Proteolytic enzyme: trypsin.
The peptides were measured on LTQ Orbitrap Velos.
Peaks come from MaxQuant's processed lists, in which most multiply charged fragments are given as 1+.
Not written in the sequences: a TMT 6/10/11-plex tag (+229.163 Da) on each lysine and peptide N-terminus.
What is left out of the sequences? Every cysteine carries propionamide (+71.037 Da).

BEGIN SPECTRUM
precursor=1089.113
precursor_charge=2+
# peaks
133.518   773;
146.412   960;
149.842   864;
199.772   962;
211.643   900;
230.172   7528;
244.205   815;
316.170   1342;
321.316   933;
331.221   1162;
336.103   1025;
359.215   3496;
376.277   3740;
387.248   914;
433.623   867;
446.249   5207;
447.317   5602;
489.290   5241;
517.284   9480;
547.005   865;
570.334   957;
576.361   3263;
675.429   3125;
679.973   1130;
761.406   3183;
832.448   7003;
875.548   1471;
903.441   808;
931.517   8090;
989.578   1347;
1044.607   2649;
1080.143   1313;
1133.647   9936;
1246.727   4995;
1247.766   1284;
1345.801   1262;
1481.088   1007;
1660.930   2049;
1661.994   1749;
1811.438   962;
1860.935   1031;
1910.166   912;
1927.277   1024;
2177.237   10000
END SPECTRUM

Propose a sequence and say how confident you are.
ESAPFAVIGSNTVVEAK (99%)

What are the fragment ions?
2177.237 (precursor), 1133.647 (y9), 517.284 (b3), 931.517 (b7), 230.172 (cleaved tag), 832.448 (b6), 447.317 (y2), 489.290 (a3), 446.249 (b2), 1246.727 (y10), 376.277 (y1), 359.215 (b1), 576.361 (y3), 761.406 (b5), 675.429 (y4), 1044.607 (b8), 875.548 (y6), 316.170 (internal APF), 1345.801 (y11), 331.221 (a1)